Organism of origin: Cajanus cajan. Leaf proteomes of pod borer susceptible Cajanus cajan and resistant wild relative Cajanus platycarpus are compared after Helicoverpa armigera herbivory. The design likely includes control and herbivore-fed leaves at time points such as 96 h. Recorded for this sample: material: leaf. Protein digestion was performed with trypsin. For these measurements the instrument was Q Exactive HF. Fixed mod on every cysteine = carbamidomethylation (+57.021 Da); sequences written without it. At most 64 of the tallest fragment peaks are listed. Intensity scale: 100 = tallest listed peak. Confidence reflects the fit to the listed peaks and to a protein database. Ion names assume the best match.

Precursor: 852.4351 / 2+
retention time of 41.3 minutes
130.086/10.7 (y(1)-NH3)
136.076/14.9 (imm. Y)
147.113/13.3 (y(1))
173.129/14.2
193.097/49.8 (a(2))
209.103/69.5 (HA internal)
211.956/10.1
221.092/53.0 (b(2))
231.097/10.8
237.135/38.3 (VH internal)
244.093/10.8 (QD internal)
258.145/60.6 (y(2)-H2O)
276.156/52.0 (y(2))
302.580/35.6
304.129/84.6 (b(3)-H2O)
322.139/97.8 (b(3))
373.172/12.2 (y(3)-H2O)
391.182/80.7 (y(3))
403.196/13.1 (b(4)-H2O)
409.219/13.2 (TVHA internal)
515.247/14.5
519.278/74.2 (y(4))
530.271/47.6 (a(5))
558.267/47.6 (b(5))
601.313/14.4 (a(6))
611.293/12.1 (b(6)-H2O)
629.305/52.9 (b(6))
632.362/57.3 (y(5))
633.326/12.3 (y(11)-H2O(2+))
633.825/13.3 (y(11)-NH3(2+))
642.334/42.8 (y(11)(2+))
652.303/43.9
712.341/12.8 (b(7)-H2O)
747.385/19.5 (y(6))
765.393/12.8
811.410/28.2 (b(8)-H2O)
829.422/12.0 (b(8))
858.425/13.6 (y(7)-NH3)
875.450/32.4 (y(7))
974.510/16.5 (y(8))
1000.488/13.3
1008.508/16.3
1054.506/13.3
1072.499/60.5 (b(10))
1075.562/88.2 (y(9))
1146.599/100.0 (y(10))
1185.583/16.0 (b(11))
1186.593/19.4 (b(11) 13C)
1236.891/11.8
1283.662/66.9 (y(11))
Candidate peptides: {"GYTVHATVQDIKDEK": 0.99}
Molecular formula: C74H118N20O26
Theoretical neutral mass: 1702.8526 Da
Mass error: +1.8 ppm
Bond coverage: 13 of 14
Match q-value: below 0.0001
Protein's organism: Cajanus cajan
Observed mass: 1702.856 Da
Order taken from the database: G1-Y2